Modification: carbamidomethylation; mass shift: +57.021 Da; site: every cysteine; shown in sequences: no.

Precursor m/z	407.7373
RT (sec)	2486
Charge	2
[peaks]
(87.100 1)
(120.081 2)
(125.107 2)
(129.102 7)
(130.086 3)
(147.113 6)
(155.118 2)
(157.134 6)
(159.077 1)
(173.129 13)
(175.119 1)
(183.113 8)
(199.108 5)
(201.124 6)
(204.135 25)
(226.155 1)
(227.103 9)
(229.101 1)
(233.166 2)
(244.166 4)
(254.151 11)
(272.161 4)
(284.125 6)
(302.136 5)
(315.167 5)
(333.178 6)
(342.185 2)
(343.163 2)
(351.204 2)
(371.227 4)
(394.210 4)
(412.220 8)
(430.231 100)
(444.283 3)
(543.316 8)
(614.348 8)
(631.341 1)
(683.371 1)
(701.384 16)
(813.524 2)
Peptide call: LSAIPEGK
How sure: 99%
Modifications: none; Calculated monoisotopic mass: 813.4596 Da; Explained intensity: 86%; Backbone bonds with an ion: 7 of 7; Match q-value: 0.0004; Observed mass: 813.460 Da; Stretches of unproven order: none
Labelled peaks: {"y(1)-H2O": 129.102, "y(1)-NH3": 130.086, "y(1)": 147.113, "SA internal": 159.077, "a(2)": 173.129, "b(2)-H2O": 183.113, "PE-CO internal": 199.108, "b(2)": 201.124, "y(2)": 204.135, "PE internal": 227.103, "a(3)": 244.166, "b(3)-H2O": 254.151, "b(3)": 272.161, "PEG internal": 284.125, "y(3)-H2O": 315.167, "y(3)": 333.178, "y(4)-H2O": 412.220, "y(4)": 430.231, "y(5)": 543.316, "y(6)": 614.348, "y(7)-H2O": 683.371, "y(7)": 701.384}

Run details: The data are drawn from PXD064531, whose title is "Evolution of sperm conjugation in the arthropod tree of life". Experimental condition: organism: Cuerna striata; material: spermatostyles (pooled from several males); extract: SDS-PAGE gel slice, in-gel tryptic digest; fraction: gel slice 3. Digestion enzyme: trypsin. Analysis was carried out on Orbitrap Fusion Lumos.